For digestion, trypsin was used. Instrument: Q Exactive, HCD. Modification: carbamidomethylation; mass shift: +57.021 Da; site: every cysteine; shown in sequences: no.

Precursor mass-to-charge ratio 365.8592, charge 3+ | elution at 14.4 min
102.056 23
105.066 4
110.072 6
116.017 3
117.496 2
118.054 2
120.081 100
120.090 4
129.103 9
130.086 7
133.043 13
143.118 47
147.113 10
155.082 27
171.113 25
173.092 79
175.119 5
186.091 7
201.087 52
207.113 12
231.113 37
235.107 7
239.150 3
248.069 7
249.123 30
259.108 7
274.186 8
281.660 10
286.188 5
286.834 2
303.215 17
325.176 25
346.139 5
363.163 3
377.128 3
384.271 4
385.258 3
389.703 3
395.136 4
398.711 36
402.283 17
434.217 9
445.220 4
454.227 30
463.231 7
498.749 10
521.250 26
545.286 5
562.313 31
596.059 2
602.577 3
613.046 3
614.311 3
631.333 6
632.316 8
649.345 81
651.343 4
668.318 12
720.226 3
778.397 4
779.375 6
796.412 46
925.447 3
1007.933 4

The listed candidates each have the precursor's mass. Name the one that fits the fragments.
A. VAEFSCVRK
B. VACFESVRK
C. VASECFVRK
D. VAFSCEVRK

VAEFSCVRK, choice A. Count of matched b and y ions: 13 for A, 7 for B, 7 for C and 9 for D.

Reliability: 99%
Marked peaks: 147.113 = y1+, 303.215 = y2+, 402.283 = y3+, 562.313 = y4+, 281.660 = y4++, 649.345 = y5+, 325.176 = y5++, 796.412 = y6+, 398.711 = y6++, 925.447 = y7+, 463.231 = y7++, 498.749 = y8++, 171.113 = b2+, 129.103 = y1-H2O+, 130.086 = y1-NH3+, 286.188 = y2-NH3+, 384.271 = y3-H2O+, 385.258 = y3-NH3+, 545.286 = y4-NH3+, 631.333 = y5-H2O+, 632.316 = y5-NH3+, 778.397 = y6-H2O+, 389.703 = y6-H2O++, 454.227 = y7-H2O++, 143.118 = a2+, 173.092 = int(AE-CO), 201.087 = int(AE), 207.113 = int(FS-CO), 235.107 = int(FS), 248.069 = int(SC), 377.128 = int(FSC-H2O), 395.136 = int(FSC), 102.056 = imm(E), 120.081 = imm(F), 133.043 = imm(C(cam))